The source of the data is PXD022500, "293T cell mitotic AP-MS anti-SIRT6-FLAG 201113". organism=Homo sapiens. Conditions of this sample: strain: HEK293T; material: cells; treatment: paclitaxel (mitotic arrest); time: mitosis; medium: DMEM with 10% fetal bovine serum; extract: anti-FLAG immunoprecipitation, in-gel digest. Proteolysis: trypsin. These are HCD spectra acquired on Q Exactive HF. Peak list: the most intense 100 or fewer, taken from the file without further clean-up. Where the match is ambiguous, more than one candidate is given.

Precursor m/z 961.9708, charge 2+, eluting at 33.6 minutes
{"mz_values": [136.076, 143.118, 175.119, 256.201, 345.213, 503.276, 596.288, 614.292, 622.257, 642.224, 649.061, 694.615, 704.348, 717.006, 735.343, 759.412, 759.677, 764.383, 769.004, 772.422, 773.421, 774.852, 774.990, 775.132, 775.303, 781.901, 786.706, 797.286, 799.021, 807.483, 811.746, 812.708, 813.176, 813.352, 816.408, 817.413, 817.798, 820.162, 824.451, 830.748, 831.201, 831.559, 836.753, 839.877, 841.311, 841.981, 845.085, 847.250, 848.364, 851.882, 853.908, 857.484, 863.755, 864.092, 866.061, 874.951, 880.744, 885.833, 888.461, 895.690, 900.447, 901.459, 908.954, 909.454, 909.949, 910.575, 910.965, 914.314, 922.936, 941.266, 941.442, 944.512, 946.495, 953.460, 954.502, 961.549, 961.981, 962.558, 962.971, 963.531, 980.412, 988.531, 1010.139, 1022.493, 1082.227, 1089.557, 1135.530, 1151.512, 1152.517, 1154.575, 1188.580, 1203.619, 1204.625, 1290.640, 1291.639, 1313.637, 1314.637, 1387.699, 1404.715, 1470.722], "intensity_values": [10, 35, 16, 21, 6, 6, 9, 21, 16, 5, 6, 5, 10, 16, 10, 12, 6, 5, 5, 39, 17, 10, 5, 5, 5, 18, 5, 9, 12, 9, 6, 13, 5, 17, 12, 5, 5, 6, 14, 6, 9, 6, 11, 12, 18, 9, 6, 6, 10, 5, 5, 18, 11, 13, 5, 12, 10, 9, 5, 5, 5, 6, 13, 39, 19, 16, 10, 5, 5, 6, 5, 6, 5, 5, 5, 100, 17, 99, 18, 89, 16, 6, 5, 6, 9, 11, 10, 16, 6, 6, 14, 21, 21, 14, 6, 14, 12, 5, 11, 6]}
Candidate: no peptide assigned
Measured neutral mass: 1921.927 Da